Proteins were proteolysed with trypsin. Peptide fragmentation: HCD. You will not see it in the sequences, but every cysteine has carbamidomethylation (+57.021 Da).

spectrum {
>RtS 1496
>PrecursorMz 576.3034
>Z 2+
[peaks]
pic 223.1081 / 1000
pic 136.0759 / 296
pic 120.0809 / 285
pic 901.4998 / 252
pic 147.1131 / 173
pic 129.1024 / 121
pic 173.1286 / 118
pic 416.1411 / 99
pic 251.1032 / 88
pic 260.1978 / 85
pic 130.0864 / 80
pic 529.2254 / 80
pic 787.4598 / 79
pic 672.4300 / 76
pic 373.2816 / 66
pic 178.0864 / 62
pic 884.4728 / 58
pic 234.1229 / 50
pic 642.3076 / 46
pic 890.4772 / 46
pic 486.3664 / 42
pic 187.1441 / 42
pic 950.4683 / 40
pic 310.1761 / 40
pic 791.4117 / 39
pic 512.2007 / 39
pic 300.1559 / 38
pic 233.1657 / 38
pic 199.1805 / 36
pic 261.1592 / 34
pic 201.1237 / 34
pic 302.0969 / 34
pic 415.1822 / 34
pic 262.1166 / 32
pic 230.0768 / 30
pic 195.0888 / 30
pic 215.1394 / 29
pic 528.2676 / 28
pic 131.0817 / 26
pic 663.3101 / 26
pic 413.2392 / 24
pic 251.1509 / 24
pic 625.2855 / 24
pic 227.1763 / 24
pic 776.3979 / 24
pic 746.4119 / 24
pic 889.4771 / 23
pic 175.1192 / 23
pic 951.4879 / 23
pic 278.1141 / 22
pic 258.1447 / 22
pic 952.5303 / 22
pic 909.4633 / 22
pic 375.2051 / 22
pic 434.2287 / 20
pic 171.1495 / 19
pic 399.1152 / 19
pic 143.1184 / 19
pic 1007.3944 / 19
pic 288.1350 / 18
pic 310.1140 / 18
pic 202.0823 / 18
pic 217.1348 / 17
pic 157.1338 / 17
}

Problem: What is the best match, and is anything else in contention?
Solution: SYNDGEIIIK
Estimated confidence: near certain
Also possible: n/a

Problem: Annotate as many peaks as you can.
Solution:
147.1131  y1 +K
260.1978  y2 +I
373.2816  y3 +I
486.3664  y4 +I
672.4300  y6 +GE
787.4598  y7 +D
901.4998  y8 +N
251.1032  b2 +SY
129.1024  y1-H2O
130.0864  y1-NH3
884.4728  y8-NH3
223.1081  a2
199.1805  int II-CO
202.0823  int ND-CO
227.1763  int II
230.0768  int ND
278.1141  int YN
300.1559  int GEI
302.0969  int DGE
413.2392  int GEII
415.1822  int DGEI
416.1411  int NDGE
136.0759  imm. Y